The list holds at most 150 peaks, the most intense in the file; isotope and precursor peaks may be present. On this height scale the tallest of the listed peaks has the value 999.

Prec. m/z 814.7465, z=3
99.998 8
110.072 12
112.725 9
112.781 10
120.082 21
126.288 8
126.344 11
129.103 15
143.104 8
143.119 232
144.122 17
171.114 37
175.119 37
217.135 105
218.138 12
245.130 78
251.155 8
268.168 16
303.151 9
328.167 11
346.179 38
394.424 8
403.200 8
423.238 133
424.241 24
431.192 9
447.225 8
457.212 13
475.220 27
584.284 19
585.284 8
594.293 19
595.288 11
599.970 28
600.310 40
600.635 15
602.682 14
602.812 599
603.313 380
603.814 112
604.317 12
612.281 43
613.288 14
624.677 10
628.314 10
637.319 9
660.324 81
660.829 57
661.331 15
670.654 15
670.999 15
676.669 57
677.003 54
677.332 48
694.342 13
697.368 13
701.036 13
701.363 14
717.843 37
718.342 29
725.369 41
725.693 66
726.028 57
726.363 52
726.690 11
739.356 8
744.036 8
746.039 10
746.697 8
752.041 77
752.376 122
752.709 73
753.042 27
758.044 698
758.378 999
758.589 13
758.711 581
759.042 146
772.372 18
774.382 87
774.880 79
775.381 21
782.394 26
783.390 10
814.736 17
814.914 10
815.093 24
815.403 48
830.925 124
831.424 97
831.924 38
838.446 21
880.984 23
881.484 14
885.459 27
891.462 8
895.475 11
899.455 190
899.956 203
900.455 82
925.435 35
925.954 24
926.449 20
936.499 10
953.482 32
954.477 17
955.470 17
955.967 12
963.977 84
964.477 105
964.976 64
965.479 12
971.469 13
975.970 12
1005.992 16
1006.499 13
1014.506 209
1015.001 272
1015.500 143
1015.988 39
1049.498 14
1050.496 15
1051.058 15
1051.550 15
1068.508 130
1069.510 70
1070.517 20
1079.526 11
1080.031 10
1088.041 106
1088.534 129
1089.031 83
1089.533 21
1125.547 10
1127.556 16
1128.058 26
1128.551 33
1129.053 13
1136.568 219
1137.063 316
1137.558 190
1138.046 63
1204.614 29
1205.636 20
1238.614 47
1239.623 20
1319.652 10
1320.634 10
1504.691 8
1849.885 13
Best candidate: GIPFTEHLIDDYRLAYDTFR (99%)
Modifications: none
Calculated monoisotopic mass: 2441.2016 Da
Error: +6.6 ppm
Share of listed intensity explained: 83%
Backbone bonds with an ion: 14 of 19
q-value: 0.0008
Observed mass: 2441.218 Da
Peak annotations:
175.119 y_1+
423.238 y_3+
772.372 y_6+
885.459 y_7+
1204.614 y_9+
602.812 y_9++
1319.652 y_10+
660.324 y_10++
717.843 y_11++
774.382 y_12++
830.925 y_13++
899.455 y_14++
963.977 y_15++
1014.506 y_16++
1088.041 y_17++
725.693 y_17+++
1136.568 y_18++
758.044 y_18+++
171.114 b_2+
268.168 b_3+
782.394 b_7+
895.475 b_8+
1238.614 b_11+
594.293 y_9-NH3++
955.470 y_15-NH3++
1005.992 y_16-NH3++
1079.526 y_17-NH3++
1127.556 y_18-H2O++
1128.058 y_18-NH3++
1125.547 b_19-H2O++
143.119 a_2+
217.135 internal PF-CO
245.130 internal PF
328.167 internal PFT-H2O
346.179 internal PFT
475.220 internal PFTE
612.281 internal PFTEH
725.369 internal PFTEHL
110.072 H immonium
120.082 F immonium
144.122 a_2+ M+1
218.138 internal PF-CO M+1
424.241 y_3+ M+1
603.313 y_9++ M+1
603.814 y_9++ M+2
604.317 y_9++ M+3
613.288 internal PFTEH M+1
660.829 y_10++ M+1
661.331 y_10++ M+2
718.342 y_11++ M+1
726.028 y_17+++ M+1
726.363 y_17+++ M+2
758.378 y_18+++ M+1
758.711 y_18+++ M+2
759.042 y_18+++ M+3
774.880 y_12++ M+1
775.381 y_12++ M+2
831.424 y_13++ M+1
831.924 y_13++ M+2
899.956 y_14++ M+1
900.455 y_14++ M+2
955.967 y_15-NH3++ M+1
964.477 y_15++ M+1
964.976 y_15++ M+2
965.479 y_15++ M+3
1006.499 y_16-NH3++ M+1
1015.001 y_16++ M+1
1015.500 y_16++ M+2
1080.031 y_17-NH3++ M+1
1088.534 y_17++ M+1
1089.031 y_17++ M+2
1089.533 y_17++ M+3
1128.551 y_18-NH3++ M+1
1129.053 y_18-NH3++ M+2
1137.063 y_18++ M+1
1137.558 y_18++ M+2
1239.623 b_11+ M+1

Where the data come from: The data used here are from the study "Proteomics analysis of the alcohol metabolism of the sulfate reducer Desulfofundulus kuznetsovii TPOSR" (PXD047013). This sample is of Desulfofundulus sp. TPOSR origin. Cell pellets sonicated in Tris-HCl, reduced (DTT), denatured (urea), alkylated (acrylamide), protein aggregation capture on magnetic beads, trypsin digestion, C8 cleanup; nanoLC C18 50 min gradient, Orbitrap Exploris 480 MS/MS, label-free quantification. Recorded for this sample: strain: TPOSR (DSM 110707); genome: GCF_011393055.1; material: cells; treatment: methanol (20 mM) as electron donor; time: mid-exponential phase. The enzyme used for digestion was trypsin. Mass spectrometer Orbitrap Exploris 480, fragmentation HCD.